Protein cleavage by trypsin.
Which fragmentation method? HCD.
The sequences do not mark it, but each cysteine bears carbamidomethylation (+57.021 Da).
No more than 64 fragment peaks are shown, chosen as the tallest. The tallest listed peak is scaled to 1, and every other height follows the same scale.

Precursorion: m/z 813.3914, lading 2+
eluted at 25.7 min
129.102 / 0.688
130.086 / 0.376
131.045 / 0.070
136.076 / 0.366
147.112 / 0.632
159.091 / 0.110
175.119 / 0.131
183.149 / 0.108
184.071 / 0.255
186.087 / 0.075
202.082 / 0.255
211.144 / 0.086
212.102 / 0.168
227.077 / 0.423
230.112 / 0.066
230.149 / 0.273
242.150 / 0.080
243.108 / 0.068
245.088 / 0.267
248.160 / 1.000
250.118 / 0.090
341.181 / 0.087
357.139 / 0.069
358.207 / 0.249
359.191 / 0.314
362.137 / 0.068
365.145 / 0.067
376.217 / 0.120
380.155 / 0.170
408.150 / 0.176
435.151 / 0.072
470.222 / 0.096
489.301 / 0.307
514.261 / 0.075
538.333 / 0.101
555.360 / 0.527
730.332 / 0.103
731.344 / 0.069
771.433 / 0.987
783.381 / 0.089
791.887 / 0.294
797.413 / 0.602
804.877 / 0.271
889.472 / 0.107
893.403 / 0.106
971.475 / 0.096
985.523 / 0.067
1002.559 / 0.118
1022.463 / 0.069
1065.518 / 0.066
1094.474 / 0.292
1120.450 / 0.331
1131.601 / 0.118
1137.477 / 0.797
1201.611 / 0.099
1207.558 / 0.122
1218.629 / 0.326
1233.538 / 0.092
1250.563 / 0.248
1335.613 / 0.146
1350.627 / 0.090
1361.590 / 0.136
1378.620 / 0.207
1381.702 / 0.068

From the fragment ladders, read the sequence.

Precursor m/z 813.3914, charge 2+, neutral mass 1624.768 Da.

The y series is read from the C-terminus and starts from water plus a proton (19.018):
y1 147.112: +128.094 = K
y2 248.160: +101.048 = T
y3 376.217: +128.057 = Q
y4 489.301: +113.084 = L/I
y(n) 889.472: +400.171 = residues not identified by this step
y(n) 1002.559: +113.087 = L/I
y(n) 1131.601: +129.042 = E
y(n) 1218.629: +87.028 = S
y(n) 1381.702: +163.073 = Y
From the end of the y ladder to the whole peptide (MH+): 244.07 = a mass that would fit D + E, or M(+15.99) + P

For the b series, read from the N-terminus and start from a proton (1.007):
b1 131.045: +130.038 = S with the terminal +43.01
b2 245.088: +114.043 = N
b3 408.150: +163.062 = Y
b(n) 893.403: +485.253 = residues not identified by this step
b(n) 1137.477: +244.074 = a mass that would fit D + E, or M(+15.99) + P
b(n) 1250.563: +113.086 = L/I
b(n) 1378.620: +128.057 = Q
From the final b ion to the full peptide (MH+, water subtracted): 229.14 = a mass that would fit K + T

Across the two ladders, b 893.403 to the complement of y 889.472: 156.09 = R

The steps fix (carb)-SNYSELR{244.074}LQTK, where a mass stands for residues that they leave open. I and L are not distinguished.

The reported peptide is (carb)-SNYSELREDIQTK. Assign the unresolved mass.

ED weighs 244.070, for the gap of 244.074.
The whole peptide comes to 1624.769 Da, against 1624.768 measured.

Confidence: 0.99
Explained peaks:
- y(2), 248.160
- b(9), 1137.477
- y(1)-H2O, 129.102
- y(1), 147.112
- b(2)-H2O, 227.077
- y(1)-NH3, 130.086
- Imm-Y, 136.076
- b(9)-NH3, 1120.450
- y(10), 1218.629
- y(3)-NH3, 359.191
- y(4), 489.301
- y(2)-H2O, 230.149
- parent-NH3++, 804.877
- b(2), 245.088
- y(3)-H2O, 358.207
- b(10), 1250.563
- b(11), 1378.620
- b(3), 408.150
- a(3), 380.155
- internal QT-H2O, 212.102
- b(11)-NH3, 1361.590
- y(3), 376.217
- y(9), 1131.601
- y(8), 1002.559
- y(7), 889.472
- b(7), 893.403
- y(10)-NH3, 1201.611
- b(10)-NH3, 1233.538
- a(11), 1350.627
- internal IQ, 242.150
- internal LRED, 514.261
- b(1), 131.045
- y(11), 1381.702
- y(8)-NH3, 985.523
- internal NYS, 365.145
- internal QT, 230.112